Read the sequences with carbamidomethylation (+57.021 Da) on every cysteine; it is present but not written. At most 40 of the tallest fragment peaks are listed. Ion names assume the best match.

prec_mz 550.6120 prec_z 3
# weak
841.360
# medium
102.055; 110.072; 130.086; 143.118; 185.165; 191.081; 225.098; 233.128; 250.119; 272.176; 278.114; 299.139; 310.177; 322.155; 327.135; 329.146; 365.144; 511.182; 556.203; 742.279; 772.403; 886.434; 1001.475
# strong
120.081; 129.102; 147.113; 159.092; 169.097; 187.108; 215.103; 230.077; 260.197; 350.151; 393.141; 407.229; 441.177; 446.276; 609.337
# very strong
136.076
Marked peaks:
mz,ion
147.113,y(1) +K
310.177,y(2) +Y
407.229,y(3) +P
841.360,b(8)
129.102,y(1)-18
130.086,y(1)-17
102.055,immonium E
110.072,immonium H
120.081,immonium F
136.076,immonium Y
Top hit: TESHSLGELAAFPYK (good)
Modified residues: none
Theoretical neutral mass: 1648.8097 Da
Matched intensity: 30%
Source protein: Uncharacterized protein (TPE_2547, S6A962)
Stretches of unproven order: T1-E8, L9-F12
Looks chimeric with: VDNYYWLK [z=2] - b(2) 215.103, y(2) 260.197, b(3) 329.146, y(3) 446.276, y(4) 609.337, y(5) 772.403, y(7) 1001.475

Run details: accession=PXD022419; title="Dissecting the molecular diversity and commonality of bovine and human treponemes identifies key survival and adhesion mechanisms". The enzyme used for digestion was trypsin. The mass spectrometer used for acquisition was Q Exactive.